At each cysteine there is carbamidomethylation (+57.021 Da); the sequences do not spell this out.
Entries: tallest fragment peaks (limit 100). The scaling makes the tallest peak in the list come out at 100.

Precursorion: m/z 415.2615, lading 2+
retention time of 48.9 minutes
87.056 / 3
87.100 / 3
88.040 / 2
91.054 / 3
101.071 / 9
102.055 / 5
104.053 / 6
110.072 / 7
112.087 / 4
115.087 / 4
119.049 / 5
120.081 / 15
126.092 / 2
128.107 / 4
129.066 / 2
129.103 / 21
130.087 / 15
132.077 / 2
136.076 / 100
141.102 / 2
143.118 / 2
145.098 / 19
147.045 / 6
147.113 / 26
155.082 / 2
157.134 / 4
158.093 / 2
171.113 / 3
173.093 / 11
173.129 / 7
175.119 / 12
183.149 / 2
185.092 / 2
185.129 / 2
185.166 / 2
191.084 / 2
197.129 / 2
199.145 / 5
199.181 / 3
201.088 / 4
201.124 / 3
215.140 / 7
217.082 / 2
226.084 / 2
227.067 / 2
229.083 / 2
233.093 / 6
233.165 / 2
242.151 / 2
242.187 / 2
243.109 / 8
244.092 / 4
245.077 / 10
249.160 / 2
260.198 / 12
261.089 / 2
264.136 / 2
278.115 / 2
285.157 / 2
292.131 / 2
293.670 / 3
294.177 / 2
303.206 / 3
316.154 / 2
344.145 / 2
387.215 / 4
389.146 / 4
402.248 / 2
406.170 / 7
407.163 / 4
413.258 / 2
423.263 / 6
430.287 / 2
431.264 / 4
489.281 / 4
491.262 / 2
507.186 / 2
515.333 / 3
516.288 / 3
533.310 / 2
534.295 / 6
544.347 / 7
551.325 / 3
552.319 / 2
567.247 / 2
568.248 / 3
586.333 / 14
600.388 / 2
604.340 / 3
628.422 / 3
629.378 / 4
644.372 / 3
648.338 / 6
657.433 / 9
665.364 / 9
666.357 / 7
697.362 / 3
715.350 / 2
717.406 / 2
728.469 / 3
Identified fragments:
ion	m/z
y1	147.113
y3	303.206
y4	431.264
y5	544.347
y6	657.433
y7	728.469
b2	173.093
y1-H2O	129.103
y1-NH3	130.087
b2-H2O	155.082
a2	145.098
imm Q	101.071
Candidate peptides:
#1 TALIQGVK - 99%
PTMs: none
Elemental formula: C37H68N10O11
Theoretical neutral mass: 828.5069 Da
Mass error: +1.9 ppm
Bonds covered: 6 of 7
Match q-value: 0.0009
Organism: Bombyx mori

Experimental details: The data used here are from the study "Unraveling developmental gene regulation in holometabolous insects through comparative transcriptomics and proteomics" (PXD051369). The analysed material came from Bombyx mori. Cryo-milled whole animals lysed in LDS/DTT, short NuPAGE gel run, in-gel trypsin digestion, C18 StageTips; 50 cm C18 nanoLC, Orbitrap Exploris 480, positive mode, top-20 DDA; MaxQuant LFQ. Recorded for this sample: material: whole animal; time: pupa, day 3 post-pupation; stage: pupa. The protease used was trypsin. Instrument: Orbitrap Exploris 480, HCD.